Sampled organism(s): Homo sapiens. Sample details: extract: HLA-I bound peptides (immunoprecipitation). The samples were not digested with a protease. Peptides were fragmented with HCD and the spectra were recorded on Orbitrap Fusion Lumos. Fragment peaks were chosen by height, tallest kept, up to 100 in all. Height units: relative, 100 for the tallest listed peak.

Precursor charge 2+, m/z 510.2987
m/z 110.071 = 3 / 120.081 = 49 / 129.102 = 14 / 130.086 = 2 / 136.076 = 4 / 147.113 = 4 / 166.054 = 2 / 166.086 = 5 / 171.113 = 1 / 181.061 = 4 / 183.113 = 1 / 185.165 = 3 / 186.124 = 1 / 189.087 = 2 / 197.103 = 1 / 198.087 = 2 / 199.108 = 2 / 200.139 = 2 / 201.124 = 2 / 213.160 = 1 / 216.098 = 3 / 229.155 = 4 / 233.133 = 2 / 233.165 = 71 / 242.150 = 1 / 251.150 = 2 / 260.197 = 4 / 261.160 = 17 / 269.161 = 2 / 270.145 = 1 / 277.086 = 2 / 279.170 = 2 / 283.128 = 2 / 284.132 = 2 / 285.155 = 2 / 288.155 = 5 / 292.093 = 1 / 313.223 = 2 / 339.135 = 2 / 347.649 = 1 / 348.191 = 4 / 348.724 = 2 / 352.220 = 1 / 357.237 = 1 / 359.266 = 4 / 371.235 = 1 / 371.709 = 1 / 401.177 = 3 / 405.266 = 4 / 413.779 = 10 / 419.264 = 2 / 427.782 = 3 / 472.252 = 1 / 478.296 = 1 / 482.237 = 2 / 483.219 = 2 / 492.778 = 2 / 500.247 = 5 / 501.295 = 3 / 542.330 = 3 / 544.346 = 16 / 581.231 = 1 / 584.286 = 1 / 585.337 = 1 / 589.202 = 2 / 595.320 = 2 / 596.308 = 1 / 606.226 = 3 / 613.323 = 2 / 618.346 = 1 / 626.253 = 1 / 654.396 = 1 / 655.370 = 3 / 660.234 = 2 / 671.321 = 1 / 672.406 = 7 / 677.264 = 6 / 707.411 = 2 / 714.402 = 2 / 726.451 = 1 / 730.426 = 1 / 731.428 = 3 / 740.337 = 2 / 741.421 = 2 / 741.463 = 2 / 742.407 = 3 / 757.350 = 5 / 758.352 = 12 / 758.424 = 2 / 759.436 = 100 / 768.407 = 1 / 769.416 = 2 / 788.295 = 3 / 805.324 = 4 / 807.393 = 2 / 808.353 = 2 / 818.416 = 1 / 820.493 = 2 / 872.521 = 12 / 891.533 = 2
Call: FLSQGQVLK
Estimated probability: 99%
Alternative assignments: none
Modifications: none | Matched intensity: 65% | Cleavages seen: 7 of 8 | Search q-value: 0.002 | Protein match: ATP synthase peripheral stalk subunit OSCP, mitochondrial (ATP5PO, P48047) | Residues: 164-172 | Protein's organism: Homo sapiens | Precursor neutral mass: 1018.583 Da | Order not shown by the fragments: G5-Q6
Ion assignments:
y1 147.113
y2 260.197
y3 359.266
y5 544.346
y6 672.406
y7 759.436
y8 872.521
b2 261.160
b3 348.191
y1-H2O 129.102
y1-NH3 130.086
y7-H2O 741.421
y7-NH3 742.407
y7-NH3²⁺ 371.709
a2 233.165
precursor-H2O²⁺ 501.295
internal LS-H2O 183.113
internal VL-CO 185.165
internal SQ-H2O 198.087
internal LS 201.124
internal VL 213.160
internal SQ 216.098
internal GQV 285.155
internal SQGQ 401.177
F immonium 120.081